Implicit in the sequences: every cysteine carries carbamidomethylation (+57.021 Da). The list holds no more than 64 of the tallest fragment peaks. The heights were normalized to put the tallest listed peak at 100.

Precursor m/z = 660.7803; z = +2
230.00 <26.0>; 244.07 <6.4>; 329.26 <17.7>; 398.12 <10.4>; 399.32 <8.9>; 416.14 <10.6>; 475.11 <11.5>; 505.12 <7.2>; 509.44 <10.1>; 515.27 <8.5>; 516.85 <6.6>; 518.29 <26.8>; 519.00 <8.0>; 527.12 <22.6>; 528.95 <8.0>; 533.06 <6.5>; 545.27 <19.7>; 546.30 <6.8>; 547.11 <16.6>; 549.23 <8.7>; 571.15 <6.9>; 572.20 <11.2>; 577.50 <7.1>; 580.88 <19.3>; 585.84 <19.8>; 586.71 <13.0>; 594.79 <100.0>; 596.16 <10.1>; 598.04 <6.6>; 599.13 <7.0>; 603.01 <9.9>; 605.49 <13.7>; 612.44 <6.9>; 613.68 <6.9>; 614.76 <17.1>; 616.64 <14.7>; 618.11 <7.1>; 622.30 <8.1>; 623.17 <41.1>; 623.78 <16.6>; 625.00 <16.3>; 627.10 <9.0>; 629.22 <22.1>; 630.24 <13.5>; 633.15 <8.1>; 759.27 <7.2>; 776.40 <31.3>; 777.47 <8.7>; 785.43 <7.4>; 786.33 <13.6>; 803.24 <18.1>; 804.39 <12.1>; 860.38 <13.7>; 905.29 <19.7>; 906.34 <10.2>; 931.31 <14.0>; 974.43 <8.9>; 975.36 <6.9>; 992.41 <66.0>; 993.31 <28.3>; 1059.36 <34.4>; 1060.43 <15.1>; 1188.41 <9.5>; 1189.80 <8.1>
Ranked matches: {"DNVSEEEKQEGG": "high"}
Modified residues: none; Formula: C51H81N15O26; Theoretical neutral mass: 1319.5477 Da; Error: -1.3 ppm; Share of listed intensity explained: 61%; Bond coverage: 9 of 11; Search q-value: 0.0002; Protein match: Ribonucleoside-diphosphate reductase small chain (suc22, P36603); Protein positions: 42-53; Taxon: Schizosaccharomyces pombe; Neutral mass: 1319.546 Da
Assigned peaks: {"594.79": "b10 2+", "992.41": "y9", "623.17": "b11 2+", "1059.36": "b9", "776.40": "y7", "993.31": "y9 M+1", "518.29": "y5", "230.00": "b2", "527.12": "b5-H2O", "629.22": "y6-H2O", "545.27": "b5", "905.29": "y8", "803.24": "b7", "329.26": "b3", "1060.43": "b9 M+1", "931.31": "b8", "786.33": "b7-NH3", "804.39": "b7 M+1", "416.14": "b4", "398.12": "b4-H2O", "906.34": "y8 M+1", "1188.41": "b10", "974.43": "y9-H2O", "777.47": "y7 M+1", "785.43": "b7-H2O", "759.27": "y7-NH3", "244.07": "y3-H2O"}

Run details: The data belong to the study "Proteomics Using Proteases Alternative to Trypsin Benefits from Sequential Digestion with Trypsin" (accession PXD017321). The sample originates from Schizosaccharomyces pombe OY26. Data were collected with CID fragmentation on LTQ Orbitrap Elite. Low-resolution MS/MS; allow 0.5 m/z on fragment masses.